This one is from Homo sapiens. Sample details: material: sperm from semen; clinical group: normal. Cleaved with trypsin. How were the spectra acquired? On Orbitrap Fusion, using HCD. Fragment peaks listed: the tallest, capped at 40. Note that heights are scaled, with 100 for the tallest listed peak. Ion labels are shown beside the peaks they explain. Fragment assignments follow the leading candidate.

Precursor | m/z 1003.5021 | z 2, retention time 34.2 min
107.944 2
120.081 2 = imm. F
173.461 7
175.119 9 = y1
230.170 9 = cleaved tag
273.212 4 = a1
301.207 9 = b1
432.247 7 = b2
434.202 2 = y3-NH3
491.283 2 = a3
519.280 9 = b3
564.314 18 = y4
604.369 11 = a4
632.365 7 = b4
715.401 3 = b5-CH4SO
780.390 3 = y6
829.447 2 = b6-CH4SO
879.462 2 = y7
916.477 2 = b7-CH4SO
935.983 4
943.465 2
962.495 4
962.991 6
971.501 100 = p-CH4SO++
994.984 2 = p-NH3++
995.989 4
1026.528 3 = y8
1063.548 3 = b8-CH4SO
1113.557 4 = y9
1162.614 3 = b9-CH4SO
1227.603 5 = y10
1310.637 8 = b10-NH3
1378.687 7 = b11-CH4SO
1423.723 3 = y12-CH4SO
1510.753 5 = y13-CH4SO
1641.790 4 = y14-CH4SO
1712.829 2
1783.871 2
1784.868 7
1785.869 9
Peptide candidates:
  (+229.16)-AMSIM(+15.99)NSFVTDIFER [confident, 99%]
Mods: a TMT 6/10/11-plex tag on the N-terminus and oxidation on M5
Chemical formula: C85[13C]4H141N20[15N]O27S2
Calculated mass: 2004.9852 Da
Precursor error: +2.2 ppm
Matched intensity: 84%
Cleavages seen: 11 of 14
Protein's organism: Homo sapiens
Precursor neutral mass: 2004.990 Da